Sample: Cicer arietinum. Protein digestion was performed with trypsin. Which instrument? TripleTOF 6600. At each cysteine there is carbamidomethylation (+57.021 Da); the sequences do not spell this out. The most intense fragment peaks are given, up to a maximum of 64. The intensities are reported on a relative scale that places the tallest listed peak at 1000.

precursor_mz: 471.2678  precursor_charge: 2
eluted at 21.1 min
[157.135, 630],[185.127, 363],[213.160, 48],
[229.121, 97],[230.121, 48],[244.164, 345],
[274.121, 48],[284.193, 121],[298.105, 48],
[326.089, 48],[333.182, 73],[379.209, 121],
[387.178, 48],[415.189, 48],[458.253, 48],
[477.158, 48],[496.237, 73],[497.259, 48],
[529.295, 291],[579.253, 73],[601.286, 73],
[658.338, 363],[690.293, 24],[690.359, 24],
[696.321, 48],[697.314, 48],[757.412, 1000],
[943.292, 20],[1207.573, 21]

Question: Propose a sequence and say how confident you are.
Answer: AIVEADVPK, probability 0.99

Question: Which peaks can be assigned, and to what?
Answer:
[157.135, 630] a2,[185.127, 363] b2,[213.160, 48] internal IV,
[229.121, 97] unassigned,[230.121, 48] unassigned,[244.164, 345] y2,
[274.121, 48] unassigned,[284.193, 121] b3,[298.105, 48] unassigned,
[326.089, 48] unassigned,[333.182, 73] unassigned,[379.209, 121] y7++,
[387.178, 48] unassigned,[415.189, 48] unassigned,[458.253, 48] y4,
[477.158, 48] unassigned,[496.237, 73] unassigned,[497.259, 48] unassigned,
[529.295, 291] y5,[579.253, 73] unassigned,[601.286, 73] unassigned,
[658.338, 363] y6,[690.293, 24] unassigned,[690.359, 24] unassigned,
[696.321, 48] unassigned,[697.314, 48] unassigned,[757.412, 1000] y7,
[943.292, 20] unassigned,[1207.573, 21] unassigned

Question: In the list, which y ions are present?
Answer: y2, y4, y5, y6 and y7.

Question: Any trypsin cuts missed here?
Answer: Zero missed sites.